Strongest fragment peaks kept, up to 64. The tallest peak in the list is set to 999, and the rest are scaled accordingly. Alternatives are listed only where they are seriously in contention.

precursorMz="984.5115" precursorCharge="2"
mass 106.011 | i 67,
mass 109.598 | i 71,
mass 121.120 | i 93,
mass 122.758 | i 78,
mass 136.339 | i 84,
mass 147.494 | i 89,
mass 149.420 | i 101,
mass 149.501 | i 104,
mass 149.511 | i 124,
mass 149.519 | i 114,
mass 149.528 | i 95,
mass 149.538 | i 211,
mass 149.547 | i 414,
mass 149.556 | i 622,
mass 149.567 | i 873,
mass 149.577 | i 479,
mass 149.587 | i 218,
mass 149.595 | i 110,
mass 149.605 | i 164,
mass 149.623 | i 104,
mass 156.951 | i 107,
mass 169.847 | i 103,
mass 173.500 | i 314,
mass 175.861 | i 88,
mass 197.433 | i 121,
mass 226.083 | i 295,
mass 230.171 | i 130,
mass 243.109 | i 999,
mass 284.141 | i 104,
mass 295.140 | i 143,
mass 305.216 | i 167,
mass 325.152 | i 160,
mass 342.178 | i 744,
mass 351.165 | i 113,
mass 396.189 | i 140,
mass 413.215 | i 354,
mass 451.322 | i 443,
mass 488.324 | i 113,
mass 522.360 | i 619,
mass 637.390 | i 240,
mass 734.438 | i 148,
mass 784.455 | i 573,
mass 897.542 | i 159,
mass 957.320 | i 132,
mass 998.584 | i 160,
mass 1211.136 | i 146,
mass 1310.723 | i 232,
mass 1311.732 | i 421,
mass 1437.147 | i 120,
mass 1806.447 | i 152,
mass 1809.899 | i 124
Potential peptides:
#1 NQVAMNPTNTIFDAK[TMTpro] (99%)
Molecular formula: C79[13C]7H139N21[15N]2O27S; Monoisotopic mass: 1967.0107 Da; Mass error: -1.1 ppm; Share of listed intensity explained: 44%; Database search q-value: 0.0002; Measured neutral mass: 1967.008 Da
Ions assigned: 243.109: b2, 342.178: b3, 522.360: y2, 784.455: y4, 451.322: y1, 413.215: b4, 226.083: b2-NH3, 637.390: y3, 1310.723: y9, 305.216: whole tag, 325.152: b3-NH3, 998.584: y6, 897.542: y5, 396.189: b4-NH3

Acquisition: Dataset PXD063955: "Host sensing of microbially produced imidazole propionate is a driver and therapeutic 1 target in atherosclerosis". The sample material stems from Mus musculus. The digesting enzyme was trypsin. How were the spectra acquired? On Orbitrap Fusion, using HCD.